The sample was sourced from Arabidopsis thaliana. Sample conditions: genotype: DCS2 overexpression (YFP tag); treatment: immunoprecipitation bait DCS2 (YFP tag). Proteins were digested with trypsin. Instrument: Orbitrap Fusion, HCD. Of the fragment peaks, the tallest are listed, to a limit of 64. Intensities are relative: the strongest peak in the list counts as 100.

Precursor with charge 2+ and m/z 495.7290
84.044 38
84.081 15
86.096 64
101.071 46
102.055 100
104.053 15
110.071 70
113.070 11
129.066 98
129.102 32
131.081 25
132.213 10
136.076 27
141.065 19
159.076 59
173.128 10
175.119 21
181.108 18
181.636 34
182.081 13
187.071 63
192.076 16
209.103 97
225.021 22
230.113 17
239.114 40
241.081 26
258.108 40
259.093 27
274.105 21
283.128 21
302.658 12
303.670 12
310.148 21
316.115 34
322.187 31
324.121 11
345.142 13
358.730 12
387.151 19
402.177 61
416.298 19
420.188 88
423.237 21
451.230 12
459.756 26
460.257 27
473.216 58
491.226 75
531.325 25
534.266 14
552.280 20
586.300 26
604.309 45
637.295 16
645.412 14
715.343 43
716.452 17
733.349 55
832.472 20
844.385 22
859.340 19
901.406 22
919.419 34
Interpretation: AGEEIAHTY, 0.99
Monoisotopic mass: 989.4454 Da | Precursor error: -2.0 ppm | Intensity explained: 75% | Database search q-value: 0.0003 | Peptide ends: one end was not made by the enzyme | Order not shown by the fragments: none
Assignments:
182.08  y1
283.13  y2
420.19  y3
491.23  y4
604.31  y5
302.66  y5++
733.35  y6
919.42  y8
129.07  b2
258.11  b3
387.15  b4
402.18  y3-H2O
473.22  y4-H2O
586.30  y5-H2O
715.34  y6-H2O
844.39  y7-H2O
901.41  y8-H2O
101.07  a2
230.11  a3
159.08  int(GE-CO)
181.11  int(AH-CO)
187.07  int(GE)
209.10  int(AH)
239.11  int(HT)
241.08  int(EE-H2O)
259.09  int(EE)
310.15  int(AHT)
316.12  int(GEE)
322.19  int(IAH)
423.24  int(IAHT)
451.23  int(EIAH)
84.04  Imm-E-H2O
86.10  Imm-L/I
102.06  Imm-E
110.07  Imm-H
136.08  Imm-Y